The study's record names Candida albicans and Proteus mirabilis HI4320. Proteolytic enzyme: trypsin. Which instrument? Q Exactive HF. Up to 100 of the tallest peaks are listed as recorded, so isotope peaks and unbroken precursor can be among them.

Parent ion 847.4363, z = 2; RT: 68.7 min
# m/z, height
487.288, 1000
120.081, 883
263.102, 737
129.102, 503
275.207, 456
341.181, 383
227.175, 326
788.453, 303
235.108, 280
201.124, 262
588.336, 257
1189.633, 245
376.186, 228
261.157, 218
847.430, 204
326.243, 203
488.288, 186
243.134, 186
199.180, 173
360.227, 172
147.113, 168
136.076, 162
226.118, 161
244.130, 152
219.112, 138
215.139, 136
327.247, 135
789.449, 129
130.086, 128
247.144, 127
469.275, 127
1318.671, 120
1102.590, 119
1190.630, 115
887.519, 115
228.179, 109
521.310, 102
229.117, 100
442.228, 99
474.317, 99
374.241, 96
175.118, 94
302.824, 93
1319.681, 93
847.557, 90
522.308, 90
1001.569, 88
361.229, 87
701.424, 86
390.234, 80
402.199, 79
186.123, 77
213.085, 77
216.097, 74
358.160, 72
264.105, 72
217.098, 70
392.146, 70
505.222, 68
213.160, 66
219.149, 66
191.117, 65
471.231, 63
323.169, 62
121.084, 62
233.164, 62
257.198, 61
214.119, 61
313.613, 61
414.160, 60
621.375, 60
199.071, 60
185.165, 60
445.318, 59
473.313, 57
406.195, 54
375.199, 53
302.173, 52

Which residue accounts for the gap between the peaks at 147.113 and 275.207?
The spacing comes out at 128.094. That corresponds to lysine (K), residue mass 128.095.

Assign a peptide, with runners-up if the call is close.
  FDIESTNVSLTPDKK 0.99

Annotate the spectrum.
F immonium: 120.081
F immonium M+1: 121.084
y(1)-H2O: 129.102
y(1)-NH3: 130.086
y(1): 147.113
NV-CO internal: 186.123
SL internal: 201.124
PD internal: 213.085
NV internal: 214.119
LT internal: 215.139
TN internal: 216.097
DI internal: 229.117
a(2): 235.108
IE internal: 243.134
DK internal: 244.130
y(2)-H2O: 257.198
b(2): 263.102
b(2) M+1: 264.105
y(2): 275.207
SLT internal: 302.173
PDK internal: 341.181
DIE internal: 358.160
b(3): 376.186
y(3): 390.234
STNV internal: 402.199
TPDK internal: 442.228
y(4)-H2O: 469.275
y(4): 487.288
y(4) M+1: 488.288
y(5): 588.336
y(6): 701.424
y(7): 788.453
precursor++: 847.430
y(8): 887.519
y(9): 1001.569
y(11): 1189.633
y(11) M+1: 1190.630
y(12): 1318.671
y(12) M+1: 1319.681